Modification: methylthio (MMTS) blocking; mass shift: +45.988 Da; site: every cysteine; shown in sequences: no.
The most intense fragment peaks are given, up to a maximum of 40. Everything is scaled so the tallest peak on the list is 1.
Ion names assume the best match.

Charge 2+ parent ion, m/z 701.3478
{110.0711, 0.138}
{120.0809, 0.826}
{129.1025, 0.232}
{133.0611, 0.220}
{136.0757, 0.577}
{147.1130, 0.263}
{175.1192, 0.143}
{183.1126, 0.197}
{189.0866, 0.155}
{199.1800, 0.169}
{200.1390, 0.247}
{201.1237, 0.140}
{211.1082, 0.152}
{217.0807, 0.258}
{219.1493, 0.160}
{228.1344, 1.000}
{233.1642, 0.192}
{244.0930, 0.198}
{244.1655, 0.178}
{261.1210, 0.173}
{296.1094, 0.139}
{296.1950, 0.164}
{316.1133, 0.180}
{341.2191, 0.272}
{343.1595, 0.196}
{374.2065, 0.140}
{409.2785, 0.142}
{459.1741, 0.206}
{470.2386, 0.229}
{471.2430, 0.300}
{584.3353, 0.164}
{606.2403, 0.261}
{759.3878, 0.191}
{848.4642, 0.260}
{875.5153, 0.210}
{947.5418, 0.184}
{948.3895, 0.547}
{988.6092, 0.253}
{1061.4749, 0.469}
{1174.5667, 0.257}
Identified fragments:
228.1344  b2+
120.0809  F immonium
136.0757  Y immonium
948.3895  y7+
1061.4749  y8+
341.2191  b3+
147.1130  y1+
606.2403  y4+
1174.5667  y9+
200.1390  a2+
129.1025  y1-H2O+
459.1741  y3+
244.0930  int(DQ)
343.1595  int(DQV)
211.1082  b2-NH3+
296.1094  y2+
Top hit: LNLLDQVFYCK - 99%
Chemical formula: C64H100N14O17S2 | Calculated monoisotopic mass: 1400.6832 Da | Intensity explained: 56% | Backbone bonds with an ion: 7 of 10 | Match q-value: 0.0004 | Source protein: FYVE, RhoGEF and PH domain-containing protein 4 (Fgd4, O88387) | Species: Rattus norvegicus | Observed mass: 1400.681 Da | Residues the ladder does not order: L1-N2, D5-V7

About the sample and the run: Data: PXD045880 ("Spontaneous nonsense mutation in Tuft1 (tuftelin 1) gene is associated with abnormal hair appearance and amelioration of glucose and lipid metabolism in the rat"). Organism(s): Rattus norvegicus. Recorded for this sample: strain: BXH6 recombinant inbred; material: liver; genotype: wild type. Proteolysis: trypsin. Data were collected with HCD fragmentation on Orbitrap Exploris 480.